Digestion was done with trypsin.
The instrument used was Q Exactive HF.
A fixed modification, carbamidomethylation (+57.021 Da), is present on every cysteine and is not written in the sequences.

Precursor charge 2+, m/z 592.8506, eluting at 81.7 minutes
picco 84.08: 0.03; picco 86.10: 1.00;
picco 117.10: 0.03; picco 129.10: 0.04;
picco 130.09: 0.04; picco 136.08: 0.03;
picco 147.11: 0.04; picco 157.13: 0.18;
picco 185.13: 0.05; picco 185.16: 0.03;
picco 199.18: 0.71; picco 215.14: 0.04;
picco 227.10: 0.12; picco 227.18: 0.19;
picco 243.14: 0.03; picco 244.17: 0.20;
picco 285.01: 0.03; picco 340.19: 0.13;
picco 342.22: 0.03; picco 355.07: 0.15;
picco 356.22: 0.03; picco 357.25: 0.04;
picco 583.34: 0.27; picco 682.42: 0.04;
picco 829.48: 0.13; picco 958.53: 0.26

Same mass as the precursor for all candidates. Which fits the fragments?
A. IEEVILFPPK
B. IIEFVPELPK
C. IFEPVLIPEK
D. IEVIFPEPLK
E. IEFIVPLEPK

IIEFVPELPK (B). A count of matched b and y ions gives 3 for A, 9 for B, 1 for C, 4 for D and 5 for E.

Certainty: 0.99
What each peak is:
mz,ion
86.10,imm. L/I
199.18,a2
583.34,y5
958.53,y8
244.17,y2
227.18,b2
829.48,y7
340.19,internal PEL
227.10,internal PE
147.11,y1
129.10,y1-H2O
357.25,y3
682.42,y6
130.09,y1-NH3
215.14,internal IE-CO
84.08,imm. K-NH3
243.14,internal IE
356.22,b3